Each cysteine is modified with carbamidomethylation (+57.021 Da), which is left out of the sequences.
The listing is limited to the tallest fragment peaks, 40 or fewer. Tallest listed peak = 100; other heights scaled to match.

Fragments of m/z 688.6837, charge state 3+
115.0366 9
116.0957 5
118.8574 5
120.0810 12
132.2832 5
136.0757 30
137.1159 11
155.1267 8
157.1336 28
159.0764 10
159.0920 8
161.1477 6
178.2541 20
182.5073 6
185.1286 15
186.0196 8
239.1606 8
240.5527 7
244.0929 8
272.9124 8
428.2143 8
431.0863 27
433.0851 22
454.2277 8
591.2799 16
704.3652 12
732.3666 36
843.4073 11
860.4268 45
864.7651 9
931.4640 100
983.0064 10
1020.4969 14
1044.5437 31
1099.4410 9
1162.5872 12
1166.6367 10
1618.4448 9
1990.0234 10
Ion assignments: {"155.13": "y1+", "732.37": "y6+", "860.43": "y7+", "931.46": "y8+", "1044.54": "y9+", "185.13": "b2+", "428.21": "b4+", "591.28": "b5+", "704.37": "b6+", "1020.50": "b9+", "137.12": "y1-H2O+", "843.41": "y7-NH3+", "157.13": "a2+", "244.09": "internal QD", "120.08": "immonium F", "136.08": "immonium Y"}
Interpretation: AIQDYLSTQLAQDSEFVK(+8) 99%
Modified residues: a heavy SILAC label on K18; Formula: C85[13C]6H142N20[15N]2O32; Precursor error: -0.5 ppm; Bonds covered: 9 of 17

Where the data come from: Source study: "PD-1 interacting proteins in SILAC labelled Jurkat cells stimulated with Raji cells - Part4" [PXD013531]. Source organism: Homo sapiens. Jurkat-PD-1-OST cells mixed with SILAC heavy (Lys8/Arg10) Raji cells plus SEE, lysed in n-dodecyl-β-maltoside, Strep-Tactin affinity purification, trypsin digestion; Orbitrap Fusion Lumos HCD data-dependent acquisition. Recorded for this sample: strain: Jurkat T cells with heavy-labelled Raji B cells; material: PD-1-OST affinity-purified complexes from cell lysate; extract: Strep-Tactin affinity purification. Protease: trypsin. Instrument = Orbitrap Fusion Lumos. Multiply charged fragments may be listed at their singly charged m/z, since the data were charge-deconvoluted.